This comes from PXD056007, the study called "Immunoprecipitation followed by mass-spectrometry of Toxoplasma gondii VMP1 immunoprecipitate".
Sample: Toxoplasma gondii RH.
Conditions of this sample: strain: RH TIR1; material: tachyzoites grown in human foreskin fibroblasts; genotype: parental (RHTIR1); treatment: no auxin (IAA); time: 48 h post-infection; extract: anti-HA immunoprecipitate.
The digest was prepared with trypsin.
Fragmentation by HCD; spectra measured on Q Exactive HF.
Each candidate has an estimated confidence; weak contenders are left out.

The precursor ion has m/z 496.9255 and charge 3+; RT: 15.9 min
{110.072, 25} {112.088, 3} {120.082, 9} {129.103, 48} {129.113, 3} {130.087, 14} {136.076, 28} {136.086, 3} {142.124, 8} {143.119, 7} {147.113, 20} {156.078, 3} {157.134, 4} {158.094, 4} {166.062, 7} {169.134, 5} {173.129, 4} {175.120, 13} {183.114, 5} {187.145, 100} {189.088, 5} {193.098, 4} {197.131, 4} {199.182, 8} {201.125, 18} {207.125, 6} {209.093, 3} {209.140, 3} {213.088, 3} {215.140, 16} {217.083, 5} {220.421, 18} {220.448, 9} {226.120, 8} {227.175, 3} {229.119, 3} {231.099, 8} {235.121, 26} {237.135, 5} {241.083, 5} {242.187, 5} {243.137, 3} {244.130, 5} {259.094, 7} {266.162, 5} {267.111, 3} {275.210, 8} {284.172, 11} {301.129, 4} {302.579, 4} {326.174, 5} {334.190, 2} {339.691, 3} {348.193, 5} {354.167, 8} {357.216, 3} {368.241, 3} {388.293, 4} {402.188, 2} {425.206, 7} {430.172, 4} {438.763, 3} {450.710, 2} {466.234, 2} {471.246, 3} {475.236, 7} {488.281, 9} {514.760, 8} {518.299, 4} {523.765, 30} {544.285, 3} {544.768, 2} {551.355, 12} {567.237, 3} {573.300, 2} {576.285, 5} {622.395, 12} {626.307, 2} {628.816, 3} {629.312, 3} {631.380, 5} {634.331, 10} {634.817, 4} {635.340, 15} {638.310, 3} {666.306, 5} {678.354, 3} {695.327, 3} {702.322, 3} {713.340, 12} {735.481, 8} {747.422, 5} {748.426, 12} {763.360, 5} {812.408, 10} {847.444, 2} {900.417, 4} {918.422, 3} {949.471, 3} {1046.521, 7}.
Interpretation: TIEVPHVHYEHK - 99%
Molecular formula: C68H101N19O19
Monoisotopic mass: 1487.7521 Da
Error: +1.7 ppm
Explained intensity: 48%
Bond coverage: 9 of 11
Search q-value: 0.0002
Protein: Alveolin domain containing intermediate filament IMC3 (BN1205_038290, A0A0F7V9N9)
Species: Toxoplasma gondii
Marked peaks:
immonium H: 110.07
y1-H2O: 129.10
y1-NH3: 130.09
immonium Y: 136.08
y1: 147.11
a2: 187.15
b2-H2O: 197.13
b2: 215.14
y2-H2O: 266.16
y2: 284.17
b3-H2O: 326.17
int. VPH: 334.19
int. HYE: 430.17
y7-H2O++: 466.23
int. PHVH: 471.25
y7++: 475.24
y8-H2O++: 514.76
y8++: 523.77
int. HYEH: 567.24
y9++: 573.30
y4: 576.29
y10-H2O++: 628.82
y10-NH3++: 629.31
y5-H2O: 695.33
y5: 713.34
int. PHVHYE: 763.36
y6: 812.41
y7: 949.47
y8: 1046.52